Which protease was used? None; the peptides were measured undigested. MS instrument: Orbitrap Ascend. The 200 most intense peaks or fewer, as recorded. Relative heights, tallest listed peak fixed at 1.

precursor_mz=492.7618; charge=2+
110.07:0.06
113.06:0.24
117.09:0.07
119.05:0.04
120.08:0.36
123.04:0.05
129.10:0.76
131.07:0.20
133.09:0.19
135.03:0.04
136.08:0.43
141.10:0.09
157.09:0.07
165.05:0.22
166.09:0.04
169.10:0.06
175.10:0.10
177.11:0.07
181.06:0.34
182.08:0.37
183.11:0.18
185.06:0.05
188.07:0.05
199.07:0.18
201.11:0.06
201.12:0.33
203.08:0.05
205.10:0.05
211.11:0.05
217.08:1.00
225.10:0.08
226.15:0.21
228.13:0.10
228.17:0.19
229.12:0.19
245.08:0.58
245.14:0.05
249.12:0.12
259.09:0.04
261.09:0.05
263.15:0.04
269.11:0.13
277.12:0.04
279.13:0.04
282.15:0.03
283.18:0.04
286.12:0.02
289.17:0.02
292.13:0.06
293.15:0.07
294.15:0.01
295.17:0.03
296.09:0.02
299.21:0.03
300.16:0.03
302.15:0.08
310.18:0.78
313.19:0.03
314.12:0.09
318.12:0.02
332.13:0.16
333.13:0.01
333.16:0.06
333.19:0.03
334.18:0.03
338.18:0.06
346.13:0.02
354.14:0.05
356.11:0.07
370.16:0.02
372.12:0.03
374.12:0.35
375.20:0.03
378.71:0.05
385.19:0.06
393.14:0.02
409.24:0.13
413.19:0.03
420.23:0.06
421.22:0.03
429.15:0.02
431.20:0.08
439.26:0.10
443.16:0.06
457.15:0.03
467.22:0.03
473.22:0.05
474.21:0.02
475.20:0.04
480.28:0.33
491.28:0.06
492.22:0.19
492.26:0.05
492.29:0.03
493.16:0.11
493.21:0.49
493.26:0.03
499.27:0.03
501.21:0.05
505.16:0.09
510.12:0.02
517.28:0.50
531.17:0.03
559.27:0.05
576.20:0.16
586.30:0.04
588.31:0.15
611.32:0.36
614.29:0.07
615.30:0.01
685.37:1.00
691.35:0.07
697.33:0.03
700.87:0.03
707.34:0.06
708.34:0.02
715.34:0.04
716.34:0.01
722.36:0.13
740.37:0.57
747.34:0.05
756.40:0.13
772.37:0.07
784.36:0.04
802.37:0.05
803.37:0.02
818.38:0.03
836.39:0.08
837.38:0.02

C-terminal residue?
Tryptophan [W].

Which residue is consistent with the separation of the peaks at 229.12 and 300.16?
Spacing 71.04 -> alanine (A), residue mass 71.04.

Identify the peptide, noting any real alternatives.
1. EVAPAPKSW [99%]

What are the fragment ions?
205.10 (y1); 292.13 (y2); 420.23 (y3); 517.28 (y4); 588.31 (y5); 685.37 (y6); 756.40 (y7); 378.71 (y7 2+); 229.12 (b2); 300.16 (b3); 499.27 (y4-H2O); 334.18 (y6-H2O 2+); 211.11 (b2-H2O); 282.15 (b3-H2O); 201.12 (a2)
Further peaks fit a co-eluting peptide: DEEMAVKY [z=2] - 182.08 (y1); 245.08 (b2); 310.18 (y2); 374.12 (b3); 409.24 (y3); 480.28 (y4); 505.16 (b4); 576.20 (b5); 611.32 (y5); 740.37 (y6)